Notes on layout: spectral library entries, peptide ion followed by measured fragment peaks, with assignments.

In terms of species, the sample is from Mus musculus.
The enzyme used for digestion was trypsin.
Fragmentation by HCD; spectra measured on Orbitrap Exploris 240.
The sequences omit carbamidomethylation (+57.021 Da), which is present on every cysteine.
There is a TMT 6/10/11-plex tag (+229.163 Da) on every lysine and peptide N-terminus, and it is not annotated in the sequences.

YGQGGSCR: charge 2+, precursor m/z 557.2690
- 110.071 / 0.40
- 112.050 / 0.07
- 112.087 / 0.17 <immonium R-NH3>
- 113.071 / 0.05
- 115.087 / 0.06
- 116.070 / 0.13
- 133.043 / 0.26 <immonium C(cam)>
- 136.061 / 0.04
- 136.075 / 0.06 <immonium Y>
- 157.108 / 0.04 <y1-H2O>
- 158.092 / 0.24 <y1-NH3>
- 173.149 / 0.07
- 175.119 / 0.60 <y1>
- 178.053 / 0.05
- 183.149 / 0.04
- 184.071 / 0.04
- 186.153 / 0.06
- 187.108 / 0.18
- 188.159 / 0.05
- 201.123 / 0.04
- 203.059 / 0.06
- 210.025 / 0.33
- 212.022 / 0.04
- 227.598 / 0.04
- 230.170 / 0.73 <cleaved tag>
- 248.070 / 0.04
- 276.166 / 0.34
- 287.192 / 0.04
- 289.660 / 0.05
- 300.114 / 0.05
- 301.096 / 0.06
- 303.699 / 0.06
- 318.123 / 0.30 <y2-NH3>
- 318.170 / 0.08
- 335.149 / 0.05 <y2>
- 346.219 / 0.15
- 346.720 / 0.19
- 347.199 / 0.05
- 364.707 / 0.04
- 365.239 / 0.17 <a1>
- 389.706 / 0.05
- 393.233 / 0.19 <b1>
- 396.257 / 0.04
- 405.155 / 0.04 <y3-NH3>
- 416.908 / 0.04
- 417.575 / 0.33
- 417.910 / 0.12
- 424.250 / 0.18
- 450.255 / 0.14 <b2>
- 452.288 / 0.05
- 474.193 / 0.04
- 479.200 / 0.05 <y4>
- 485.284 / 0.04
- 487.778 / 0.08
- 488.279 / 0.48
- 511.764 / 0.10
- 514.343 / 0.09
- 519.199 / 0.07 <y5-NH3>
- 536.224 / 0.10 <y5>
- 536.256 / 0.06
- 542.263 / 0.06
- 546.796 / 0.06
- 547.297 / 0.14
- 548.263 / 0.12 <precursor-H2O++>
- 548.758 / 0.13 <precursor-NH3++>
- 550.318 / 0.07 <a3>
- 554.978 / 0.04
- 578.313 / 0.23 <b3>
- 603.236 / 0.06
- 604.313 / 0.04
- 617.300 / 0.13
- 625.842 / 0.05
- 635.334 / 0.15 <b4>
- 664.281 / 0.06 <y6>
- 664.359 / 0.06 <a5>
- 690.436 / 0.05
- 692.356 / 0.32 <b5>
- 695.329 / 0.07
- 704.279 / 0.10 <y7-NH3>
- 721.304 / 0.50 <y7>
- 730.386 / 0.08
- 751.393 / 0.28 <a6>
- 761.377 / 0.09 <b6-H2O>
- 779.388 / 0.30 <b6>
- 800.943 / 0.04
- 805.402 / 0.04
- 817.431 / 0.05
- 818.424 / 0.06
- 848.407 / 0.05
- 874.420 / 0.04
- 884.367 / 0.30
- 911.422 / 0.10
- 938.380 / 0.11
- 940.395 / 0.06
- 941.389 / 0.17
- 955.406 / 0.37
- 956.401 / 0.74
- 958.413 / 1.00
- 989.675 / 0.04
- 1033.967 / 0.04
Posterior probability: 0.99

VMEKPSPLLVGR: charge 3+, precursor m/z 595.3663
- 110.071 / 0.23
- 115.086 / 0.06
- 116.070 / 0.05
- 120.081 / 0.30
- 133.043 / 0.09
- 136.075 / 0.36
- 141.102 / 0.08
- 158.092 / 0.14 <y1-NH3>
- 169.097 / 0.07
- 172.071 / 0.07
- 173.149 / 0.06
- 175.119 / 0.34 <y1>
- 187.144 / 0.13
- 188.159 / 0.06
- 198.076 / 0.08
- 215.114 / 0.09 <y2-NH3>
- 230.160 / 0.05
- 230.170 / 1.00 <cleaved tag>
- 232.140 / 0.09 <y2>
- 267.097 / 0.06
- 270.108 / 0.08
- 301.244 / 0.11 <a1>
- 314.204 / 0.07
- 329.239 / 0.14 <b1>
- 339.704 / 0.07
- 343.255 / 0.05
- 375.273 / 0.08
- 376.275 / 0.69
- 395.228 / 0.09 <internal PSPL>
- 399.210 / 0.06
- 425.236 / 0.07
- 430.248 / 0.07
- 444.299 / 0.11
- 453.268 / 0.07
- 459.794 / 0.10
- 460.278 / 0.05 <b2>
- 460.755 / 0.19
- 473.793 / 0.31 <b4++>
- 475.344 / 0.38
- 490.318 / 0.09
- 508.312 / 0.05 <internal PSPLL>
- 531.312 / 0.07
- 545.309 / 0.05
- 551.837 / 0.13
- 556.830 / 0.07 <b6-H2O++>
- 565.835 / 0.31 <b6++>
- 576.391 / 0.33
- 589.322 / 0.13 <b3>
- 589.697 / 0.09
- 590.372 / 0.12
- 593.313 / 0.20
- 598.388 / 0.23 <y9++>
- 606.353 / 0.08
- 607.364 / 0.26
- 618.377 / 0.08
- 627.402 / 0.12
- 654.429 / 0.15 <y6>
- 656.905 / 0.16
- 662.909 / 0.07 <y10++>
- 670.904 / 0.56 <b8++>
- 675.356 / 0.08
- 678.400 / 0.25
- 713.448 / 0.08
- 727.445 / 0.29 <b9++>
- 728.431 / 0.38 <y11++>
- 734.417 / 0.08
- 735.422 / 0.40
- 736.421 / 0.47
- 737.439 / 0.13
- 741.458 / 0.07 <y7>
- 766.447 / 0.07
- 776.981 / 0.12 <b10++>
- 777.964 / 0.18
- 789.453 / 0.06
- 804.971 / 0.05
- 805.479 / 0.10
- 808.476 / 0.08
- 813.483 / 0.46
- 813.983 / 0.70
- 814.987 / 0.86
- 821.474 / 0.06
- 822.427 / 0.06
- 823.430 / 0.06
- 838.513 / 0.49 <y8>
- 848.463 / 0.05
- 849.463 / 0.40
- 862.412 / 0.17
- 892.507 / 0.08
- 905.530 / 0.06
- 920.502 / 0.37
- 1030.669 / 0.09
- 1033.594 / 0.09
- 1298.737 / 0.05
- 1299.742 / 0.07
- 1301.738 / 0.06
- 1467.838 / 0.12
- 1469.833 / 0.10
- 1471.838 / 0.08
- 1473.848 / 0.12
- 1475.854 / 0.07
Posterior probability: 0.99

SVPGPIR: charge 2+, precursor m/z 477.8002
- 110.071 / 0.20
- 112.087 / 0.05 <immonium R-NH3>
- 113.071 / 0.02
- 115.086 / 0.05
- 116.070 / 0.05
- 120.081 / 0.07
- 136.075 / 0.10
- 155.081 / 0.04 <internal PG>
- 157.108 / 0.03 <y1-H2O>
- 158.092 / 0.09 <y1-NH3>
- 159.091 / 0.12
- 170.060 / 0.03
- 173.149 / 0.04
- 175.119 / 0.62 <y1>
- 175.156 / 0.02
- 176.160 / 0.03
- 183.149 / 0.08 <internal PI-CO>
- 186.153 / 0.02
- 188.159 / 0.03
- 190.094 / 0.02
- 193.097 / 0.02
- 211.144 / 0.04 <internal PI>
- 226.119 / 0.02
- 227.598 / 0.02
- 228.170 / 0.01
- 230.170 / 0.41 <cleaved tag>
- 240.171 / 0.01
- 244.158 / 0.02
- 247.107 / 0.02
- 270.168 / 0.02 <y5++>
- 271.176 / 0.02 <y2-NH3>
- 285.676 / 0.03
- 287.191 / 0.03
- 288.203 / 0.02 <y2>
- 289.207 / 0.06 <a1>
- 299.191 / 0.02
- 317.202 / 0.30 <b1>
- 325.223 / 0.02
- 334.202 / 0.05
- 337.223 / 0.06
- 344.214 / 0.03
- 358.264 / 0.02
- 359.202 / 0.02
- 365.218 / 0.06 <internal PGPI>
- 368.229 / 0.11 <y3-NH3>
- 370.265 / 0.02
- 375.272 / 0.02
- 376.276 / 0.11
- 382.244 / 0.04
- 383.228 / 0.02
- 385.256 / 0.03 <y3>
- 386.260 / 0.06
- 388.275 / 0.15 <a2>
- 398.260 / 0.05 <b2-H2O>
- 400.231 / 0.03
- 415.266 / 0.02
- 415.288 / 0.02
- 416.270 / 0.49 <b2>
- 425.251 / 0.04 <y4-NH3>
- 442.275 / 0.03 <y4>
- 443.281 / 0.06
- 456.789 / 0.02
- 458.282 / 0.04
- 468.794 / 0.03 <precursor-H2O++>
- 470.284 / 0.02
- 487.308 / 0.03
- 505.276 / 0.02
- 509.771 / 0.02
- 521.330 / 0.02
- 522.303 / 0.33 <y5-NH3>
- 539.329 / 0.38 <y5>
- 542.350 / 0.03 <a4>
- 547.339 / 0.08
- 563.338 / 0.02
- 569.342 / 0.04
- 570.344 / 1.00 <b4>
- 571.393 / 0.03
- 594.347 / 0.02
- 621.370 / 0.02 <y6-NH3>
- 638.353 / 0.02
- 638.395 / 0.09 <y6>
- 650.370 / 0.02
- 652.385 / 0.03
- 667.399 / 0.03 <b5>
- 685.406 / 0.03
- 725.430 / 0.12
- 728.366 / 0.02
- 752.487 / 0.13 <a6>
- 779.444 / 0.03
- 780.488 / 0.07 <b6>
- 781.437 / 0.02
- 782.453 / 0.03
- 796.409 / 0.02
- 796.467 / 0.33
- 797.466 / 0.48
- 799.477 / 0.38
- 800.537 / 0.02
- 801.529 / 0.04
- 825.459 / 0.02
- 827.464 / 0.02
Posterior probability: 0.99